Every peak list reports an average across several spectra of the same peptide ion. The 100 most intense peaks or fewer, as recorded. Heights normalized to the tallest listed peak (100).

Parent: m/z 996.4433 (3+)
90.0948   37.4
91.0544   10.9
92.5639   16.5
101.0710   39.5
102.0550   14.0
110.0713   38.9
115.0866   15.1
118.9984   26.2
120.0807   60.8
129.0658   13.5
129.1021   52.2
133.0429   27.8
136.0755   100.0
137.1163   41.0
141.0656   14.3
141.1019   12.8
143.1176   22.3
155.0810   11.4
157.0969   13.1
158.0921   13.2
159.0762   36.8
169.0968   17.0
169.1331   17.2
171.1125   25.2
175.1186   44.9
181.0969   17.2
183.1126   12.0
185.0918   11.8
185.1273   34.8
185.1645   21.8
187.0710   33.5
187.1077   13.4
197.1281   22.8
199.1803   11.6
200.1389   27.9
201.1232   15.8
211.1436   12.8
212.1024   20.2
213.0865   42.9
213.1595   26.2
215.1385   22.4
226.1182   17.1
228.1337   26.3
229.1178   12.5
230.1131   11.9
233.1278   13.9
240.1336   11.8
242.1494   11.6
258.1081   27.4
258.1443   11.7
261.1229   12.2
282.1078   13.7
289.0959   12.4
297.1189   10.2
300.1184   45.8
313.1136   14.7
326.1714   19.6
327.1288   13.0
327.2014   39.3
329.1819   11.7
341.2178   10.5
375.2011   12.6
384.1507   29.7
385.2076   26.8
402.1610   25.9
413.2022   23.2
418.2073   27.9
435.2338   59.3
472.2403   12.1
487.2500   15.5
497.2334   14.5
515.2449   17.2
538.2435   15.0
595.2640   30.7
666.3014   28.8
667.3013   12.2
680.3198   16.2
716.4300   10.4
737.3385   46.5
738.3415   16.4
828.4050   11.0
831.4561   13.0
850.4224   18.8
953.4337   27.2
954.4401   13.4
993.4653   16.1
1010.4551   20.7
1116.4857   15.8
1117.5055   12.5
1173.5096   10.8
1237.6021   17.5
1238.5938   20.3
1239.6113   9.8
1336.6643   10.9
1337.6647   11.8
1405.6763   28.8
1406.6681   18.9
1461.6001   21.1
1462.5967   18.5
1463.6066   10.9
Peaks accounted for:
175.1186  y1 +R
435.2338  y3 +PY
595.2640  y4 +C[Carbamidomethyl]
666.3014  y5 +A
737.3385  y6 +A
850.4224  y7 +I
953.4337  y8 +C
1116.4857  y9 +Y
1461.6001  y12 +GC[Carbamidomethyl]Q
187.0710  b2 +DA
258.1081  b3 +A
402.1610  b5 +SG
515.2449  b6 +I
828.4050  b9 +VDV
158.0921  y1-NH3
418.2073  y3-NH3
327.1288  b4-H2O
384.1507  b5-H2O
497.2334  b6-H2O
159.0762  a2
230.1131  a3
487.2500  a6
240.1336  SGI-H2O internal
258.1443  SGI internal
326.1714  PDL internal
329.1819  ASGI internal
385.2076  GIVD internal
101.0710  Imm-Q
133.0429  Imm-C(cam)
136.0755  Imm-Y
667.3013  y5 M+1
738.3415  y6 M+1
954.4401  y8 M+1
1117.5055  y9 M+1
1462.5967  y12 M+1
1463.6066  y12 M+2
Possible identities:
  DAASGIVDVNPDLC[Carbamidomethyl]VGC[Carbamidomethyl]QYCIAAC[Carbamidomethyl]PYR [confident]
Modifications: carbamidomethylation on C14, carbamidomethylation on C17 and carbamidomethylation on C24
Chemical formula: C125H195N35O42S4
Monoisotopic mass: 2986.3082 Da
Share of listed intensity explained: 41%
Bonds covered: 14 of 26
Protein's organism: Escherichia coli
Order not shown by the fragments: D1-A2, S4-G5, V7-V9, N10-V15, G16-Q18, P25-Y26

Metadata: The sample originates from Escherichia coli. The data were collected using HCD fragmentation.